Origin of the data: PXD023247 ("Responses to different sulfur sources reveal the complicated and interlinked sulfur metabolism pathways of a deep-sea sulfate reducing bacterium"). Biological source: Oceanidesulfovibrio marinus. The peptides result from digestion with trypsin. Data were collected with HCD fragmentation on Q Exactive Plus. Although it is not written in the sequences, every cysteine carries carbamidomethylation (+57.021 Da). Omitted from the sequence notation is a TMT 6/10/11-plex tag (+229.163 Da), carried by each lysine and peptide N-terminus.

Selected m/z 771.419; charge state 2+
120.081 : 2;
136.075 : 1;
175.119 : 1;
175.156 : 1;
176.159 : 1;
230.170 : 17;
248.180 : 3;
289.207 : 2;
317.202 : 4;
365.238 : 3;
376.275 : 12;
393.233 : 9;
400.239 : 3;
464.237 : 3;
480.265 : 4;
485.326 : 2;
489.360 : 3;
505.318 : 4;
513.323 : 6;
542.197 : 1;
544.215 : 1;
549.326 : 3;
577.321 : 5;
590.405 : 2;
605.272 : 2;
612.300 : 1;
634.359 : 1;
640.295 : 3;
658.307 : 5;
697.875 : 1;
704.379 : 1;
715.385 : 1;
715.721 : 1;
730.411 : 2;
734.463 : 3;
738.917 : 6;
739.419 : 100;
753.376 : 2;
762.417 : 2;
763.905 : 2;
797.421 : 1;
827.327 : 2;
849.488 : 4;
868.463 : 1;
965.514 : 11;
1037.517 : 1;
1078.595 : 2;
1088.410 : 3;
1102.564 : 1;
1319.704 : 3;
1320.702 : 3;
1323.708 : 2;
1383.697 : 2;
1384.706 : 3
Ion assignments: 376.275 y1 +K; 505.318 y2 +E; 634.359 y3 +E; 797.421 y4 +Y; 868.463 y5 +A; 965.514 y6 +P; 1078.595 y7 +L; 317.202 b1 +S; 464.237 b2 +M[+15.9949]; 577.321 b3 +L; 1037.517 b7; 400.239 b2-64; 513.323 b3-64; 1102.564 b8-64; 289.207 a1; 549.326 a3; 739.419 prec-64^2; 762.417 prec-18^2; 136.075 imm Y; 230.170 tag ion
Peptide: SM[+15.9949]LPAYEEK
ID confidence: 99%
PTMs: oxidation on M2
Calculated monoisotopic mass: 1540.8213 Da
Explained intensity: 67%
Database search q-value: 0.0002
Stretches of unproven order: none